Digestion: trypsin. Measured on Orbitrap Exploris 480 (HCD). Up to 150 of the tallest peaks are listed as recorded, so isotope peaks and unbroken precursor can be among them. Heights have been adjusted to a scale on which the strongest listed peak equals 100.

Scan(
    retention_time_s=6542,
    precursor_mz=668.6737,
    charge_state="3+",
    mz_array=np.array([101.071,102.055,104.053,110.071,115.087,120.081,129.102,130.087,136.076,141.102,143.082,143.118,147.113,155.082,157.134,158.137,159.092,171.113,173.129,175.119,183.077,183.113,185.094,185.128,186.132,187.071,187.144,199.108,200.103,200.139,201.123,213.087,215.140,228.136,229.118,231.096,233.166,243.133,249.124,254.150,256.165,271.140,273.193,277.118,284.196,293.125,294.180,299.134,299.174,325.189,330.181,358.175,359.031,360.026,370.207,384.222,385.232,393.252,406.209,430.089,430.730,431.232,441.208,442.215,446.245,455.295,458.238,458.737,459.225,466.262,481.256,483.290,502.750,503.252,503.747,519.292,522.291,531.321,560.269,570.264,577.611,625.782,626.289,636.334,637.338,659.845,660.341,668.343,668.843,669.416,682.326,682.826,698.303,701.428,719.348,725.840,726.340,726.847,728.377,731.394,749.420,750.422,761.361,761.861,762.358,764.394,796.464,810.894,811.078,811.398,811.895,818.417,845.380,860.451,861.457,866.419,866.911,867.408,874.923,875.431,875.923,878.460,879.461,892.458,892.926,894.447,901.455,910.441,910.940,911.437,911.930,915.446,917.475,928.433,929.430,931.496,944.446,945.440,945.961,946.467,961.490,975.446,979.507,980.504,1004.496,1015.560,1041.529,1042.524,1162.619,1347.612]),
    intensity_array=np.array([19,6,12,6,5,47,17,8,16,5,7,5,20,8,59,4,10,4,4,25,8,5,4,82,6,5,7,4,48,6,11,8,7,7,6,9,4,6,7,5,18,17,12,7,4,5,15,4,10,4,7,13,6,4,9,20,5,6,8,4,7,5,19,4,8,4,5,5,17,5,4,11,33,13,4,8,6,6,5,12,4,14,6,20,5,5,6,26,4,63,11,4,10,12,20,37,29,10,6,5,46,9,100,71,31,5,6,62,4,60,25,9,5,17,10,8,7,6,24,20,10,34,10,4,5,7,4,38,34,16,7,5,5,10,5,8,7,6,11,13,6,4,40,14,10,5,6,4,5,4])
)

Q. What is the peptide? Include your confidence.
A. {"LAAQVASLMDGMAALDRDR": 0.99}

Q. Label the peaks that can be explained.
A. immonium Q (101.071); immonium M (104.053); AA-CO internal (115.087); AA internal (143.082); VA-CO internal (143.118); a2 (157.134); a2 iso1 (158.137); VA internal (171.113); SL-CO internal (173.129); y1 (175.119); SL-H2O internal (183.113); b2 (185.128); b2 iso1 (186.132); AQ internal (200.103); QV-CO internal (200.139); SL internal (201.123); QV internal (228.136); LD internal (229.118); b3 (256.165); AAQ internal (271.140); AQV internal (299.174); AAQV internal (370.207); b4 (384.222); y3 (446.245); a5 (455.295); b5-NH3 (466.262); b5 (483.290); y9++ (502.750); y9++ iso1 (503.252); y10++ (560.269); y11++ (625.782); y11++ iso1 (626.289); y12++ (682.326); y12++ iso1 (682.826); y13++ (725.840); y13++ iso1 (726.340); y13++ iso2 (726.847); y14++ (761.361); y14++ iso1 (761.861); y14++ iso2 (762.358); y15++ (810.894); y15++ iso1 (811.398); y15++ iso2 (811.895); y16++ (874.923); y16++ iso1 (875.431); y17++ (910.441); y17++ iso1 (910.940); y17++ iso2 (911.437); y17++ iso3 (911.930); b18++ (915.446); y18++ (945.961); y18++ iso1 (946.467); y9 (1004.496)
Likely co-fragmented peptide: HFNANNFFDAQGLAALTR (3+, m/z 669.67): y5 (531.321); b6 (698.303); y7 (701.428); y11 (1162.619)